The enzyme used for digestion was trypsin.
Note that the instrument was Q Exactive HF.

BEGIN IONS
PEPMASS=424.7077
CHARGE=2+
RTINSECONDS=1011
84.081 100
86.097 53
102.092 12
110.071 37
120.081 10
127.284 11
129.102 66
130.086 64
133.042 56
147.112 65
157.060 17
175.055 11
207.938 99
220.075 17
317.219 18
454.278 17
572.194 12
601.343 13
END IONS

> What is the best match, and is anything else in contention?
{"C[+57.0215]SFHGIK": "99%"}

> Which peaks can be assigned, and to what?
147.11 = y1 | 317.22 = y3 | 454.28 = y4 | 601.34 = y5 | 129.10 = y1-18 | 130.09 = y1-17 | 133.04 = a1 | 220.08 = a2 | 84.08 = immonium K-17 | 86.10 = immonium L/I | 110.07 = immonium H | 120.08 = immonium F

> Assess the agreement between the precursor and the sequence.
Theoretical m/z = 424.7078, thus error = -0.2 ppm.

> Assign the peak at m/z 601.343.
The identity of the m/z 601.343 peak is y5: the last 5 residues (FHGIK), charge 1+.